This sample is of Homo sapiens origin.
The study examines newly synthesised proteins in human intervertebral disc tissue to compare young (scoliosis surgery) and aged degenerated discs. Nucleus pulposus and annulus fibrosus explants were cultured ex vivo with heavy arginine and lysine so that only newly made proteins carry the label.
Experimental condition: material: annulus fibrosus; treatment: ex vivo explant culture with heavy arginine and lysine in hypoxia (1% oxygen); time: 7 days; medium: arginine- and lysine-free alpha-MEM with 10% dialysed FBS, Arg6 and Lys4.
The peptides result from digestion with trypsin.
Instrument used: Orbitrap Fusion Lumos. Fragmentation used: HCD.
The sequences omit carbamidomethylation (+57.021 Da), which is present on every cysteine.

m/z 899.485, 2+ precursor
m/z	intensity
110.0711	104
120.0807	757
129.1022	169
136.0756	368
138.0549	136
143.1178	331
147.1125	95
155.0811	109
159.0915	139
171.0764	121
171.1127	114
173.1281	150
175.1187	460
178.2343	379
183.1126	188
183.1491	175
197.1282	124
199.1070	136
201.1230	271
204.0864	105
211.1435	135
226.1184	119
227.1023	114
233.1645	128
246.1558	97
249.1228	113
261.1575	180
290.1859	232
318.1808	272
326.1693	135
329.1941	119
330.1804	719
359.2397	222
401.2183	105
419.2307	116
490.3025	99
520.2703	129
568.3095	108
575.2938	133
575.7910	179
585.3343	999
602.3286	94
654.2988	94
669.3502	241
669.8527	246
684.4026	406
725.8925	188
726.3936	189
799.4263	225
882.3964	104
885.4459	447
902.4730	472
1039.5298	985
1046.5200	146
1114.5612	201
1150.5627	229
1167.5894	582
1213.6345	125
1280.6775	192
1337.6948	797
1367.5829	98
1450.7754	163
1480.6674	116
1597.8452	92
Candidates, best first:
1. VTFLGLQHW[Dioxidation]VPELAR (probable, 90%)
Modified residues: dioxidation on W9; Calculated monoisotopic mass: 1796.9574 Da; Intensity explained: 80%; Backbone bonds with an ion: 12 of 14; Species: Homo sapiens; Observed mass: 1796.955 Da; Residues whose order the peaks leave open: V1-T2, P11-E12
Marked peaks:
110.0711	104	immonium H
120.0807	757	immonium F
129.1022	169	none
136.0756	368	none
138.0549	136	none
143.1178	331	int. LG-28
147.1125	95	none
155.0811	109	none
159.0915	139	immonium W
171.0764	121	none
171.1127	114	int. LG
173.1281	150	a2
175.1187	460	y1
178.2343	379	none
183.1126	188	b2-18
183.1491	175	none
197.1282	124	int. VP
199.1070	136	int. PE-28
201.1230	271	b2
204.0864	105	none
211.1435	135	none
226.1184	119	none
227.1023	114	int. PE
233.1645	128	int. FL-28
246.1558	97	y2
249.1228	113	int. TF
261.1575	180	int. FL
290.1859	232	none
318.1808	272	int. FLG
326.1693	135	int. VPE
329.1941	119	none
330.1804	719	b3-18
359.2397	222	y3
401.2183	105	none
419.2307	116	int. TFLG
490.3025	99	none
520.2703	129	y8(2+)
568.3095	108	y5-17
575.2938	133	y9-18(2+)
575.7910	179	y9-18(2+) iso1
585.3343	999	y5
602.3286	94	none
654.2988	94	none
669.3502	241	y11(2+)
669.8527	246	y11(2+) iso1
684.4026	406	y6
725.8925	188	y12(2+)
726.3936	189	y12(2+) iso1
799.4263	225	y13(2+)
882.3964	104	none
885.4459	447	y7-17
902.4730	472	y7
1039.5298	985	y8
1046.5200	146	none
1114.5612	201	b9
1150.5627	229	y9-17
1167.5894	582	y9
1213.6345	125	b10
1280.6775	192	y10
1337.6948	797	y11
1367.5829	98	none
1450.7754	163	y12
1480.6674	116	none
1597.8452	92	y13